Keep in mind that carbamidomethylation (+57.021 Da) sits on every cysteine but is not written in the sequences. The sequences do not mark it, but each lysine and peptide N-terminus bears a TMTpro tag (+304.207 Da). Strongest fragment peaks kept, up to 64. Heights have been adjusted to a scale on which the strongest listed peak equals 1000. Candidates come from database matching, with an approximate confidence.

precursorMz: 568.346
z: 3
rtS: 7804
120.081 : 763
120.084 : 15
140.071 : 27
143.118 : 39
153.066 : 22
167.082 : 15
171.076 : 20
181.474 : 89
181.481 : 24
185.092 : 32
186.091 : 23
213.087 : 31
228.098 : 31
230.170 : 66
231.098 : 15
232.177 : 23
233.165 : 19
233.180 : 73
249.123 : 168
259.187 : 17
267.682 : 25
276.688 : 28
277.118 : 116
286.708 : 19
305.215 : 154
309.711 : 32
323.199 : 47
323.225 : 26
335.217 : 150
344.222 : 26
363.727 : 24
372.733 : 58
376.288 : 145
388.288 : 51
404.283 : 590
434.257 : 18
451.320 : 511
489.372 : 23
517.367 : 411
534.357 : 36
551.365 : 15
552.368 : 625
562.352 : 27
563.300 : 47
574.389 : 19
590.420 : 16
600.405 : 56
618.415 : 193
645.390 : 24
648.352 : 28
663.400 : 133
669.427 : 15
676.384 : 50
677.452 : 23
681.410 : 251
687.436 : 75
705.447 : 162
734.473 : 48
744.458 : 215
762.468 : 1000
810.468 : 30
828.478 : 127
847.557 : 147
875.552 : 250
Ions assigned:
120.081 → F immonium
213.087 → ET-H2O internal
231.098 → ET internal
249.123 → FE-CO internal
267.682 → y(2)-H2O(2+)
276.688 → y(2)(2+)
277.118 → FE internal
305.215 → cleaved tag
376.288 → a(1)
404.283 → b(1)
451.320 → y(1)
489.372 → a(2)
517.367 → b(2)
534.357 → y(2)-H2O
552.368 → y(2)
590.420 → a(3)
600.405 → b(3)-H2O
618.415 → b(3)
663.400 → y(3)-H2O
677.452 → a(4)
681.410 → y(3)
687.436 → b(4)-H2O
705.447 → b(4)
734.473 → a(5)
744.458 → b(5)-H2O
762.468 → b(5)
810.468 → y(4)-H2O
828.478 → y(4)
847.557 → a(6)
875.552 → b(6)
Proposed peptides:
#1 VLTSGIFETK (0.99)
Modified residues: only the fixed ones
Chemical formula: C66[13C]14H133N13[15N]4O22
Monoisotopic mass: 1702.0162 Da
Bonds covered: 9 of 9
Neutral mass: 1702.016 Da

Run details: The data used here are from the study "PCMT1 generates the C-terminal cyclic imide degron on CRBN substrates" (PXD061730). Species in the dataset: Homo sapiens and Mus musculus. Sample conditions: run type: fraction series; material: hippocampus; tmt channels: wild type and Crbn knockout mice (4 each); fraction: 4. The peptides result from digestion with trypsin. MS/MS on Orbitrap Eclipse, fragmentation by HCD.